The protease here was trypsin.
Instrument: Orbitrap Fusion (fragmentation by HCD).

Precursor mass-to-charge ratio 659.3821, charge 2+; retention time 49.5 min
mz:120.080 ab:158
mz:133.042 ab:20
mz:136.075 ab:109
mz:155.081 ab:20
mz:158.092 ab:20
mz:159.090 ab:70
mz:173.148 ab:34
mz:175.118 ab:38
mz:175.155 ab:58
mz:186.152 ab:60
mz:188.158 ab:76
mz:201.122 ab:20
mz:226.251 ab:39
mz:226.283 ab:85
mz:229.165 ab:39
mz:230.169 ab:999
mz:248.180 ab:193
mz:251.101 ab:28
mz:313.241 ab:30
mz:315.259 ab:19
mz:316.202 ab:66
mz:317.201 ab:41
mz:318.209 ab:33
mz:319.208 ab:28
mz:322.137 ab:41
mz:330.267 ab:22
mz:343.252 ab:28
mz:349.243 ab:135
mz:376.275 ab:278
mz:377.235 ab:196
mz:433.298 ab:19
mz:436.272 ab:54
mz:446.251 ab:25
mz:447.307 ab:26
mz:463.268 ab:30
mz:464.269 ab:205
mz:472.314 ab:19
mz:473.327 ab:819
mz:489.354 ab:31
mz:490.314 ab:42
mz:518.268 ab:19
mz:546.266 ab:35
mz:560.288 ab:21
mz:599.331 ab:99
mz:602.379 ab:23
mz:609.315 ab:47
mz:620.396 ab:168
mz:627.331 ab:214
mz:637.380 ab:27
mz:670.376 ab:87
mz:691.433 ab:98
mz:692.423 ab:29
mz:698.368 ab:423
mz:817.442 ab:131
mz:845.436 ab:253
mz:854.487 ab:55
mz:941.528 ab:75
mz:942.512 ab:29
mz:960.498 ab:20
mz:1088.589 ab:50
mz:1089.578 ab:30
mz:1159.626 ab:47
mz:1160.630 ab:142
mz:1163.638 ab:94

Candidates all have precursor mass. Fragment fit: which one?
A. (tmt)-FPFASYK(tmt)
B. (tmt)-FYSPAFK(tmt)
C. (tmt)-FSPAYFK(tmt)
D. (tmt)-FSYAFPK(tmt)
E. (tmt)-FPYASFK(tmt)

D, peptide (tmt)-FSYAFPK(tmt). Matches among the b and y ions: 3 for A, 5 for B, 5 for C, 11 for D and 3 for E.

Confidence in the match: 99%
Annotation: {"120.080": "F immonium", "136.075": "Y immonium", "230.169": "tag ion", "251.101": "internal SY", "322.137": "internal SYA", "349.243": "a1", "376.275": "y1", "377.235": "b1", "436.272": "a2", "464.269": "b2", "473.327": "y2", "609.315": "b3-18", "620.396": "y3", "627.331": "b3", "670.376": "a4", "691.433": "y4", "698.368": "b4", "817.442": "a5", "845.436": "b5", "854.487": "y5", "941.528": "y6"}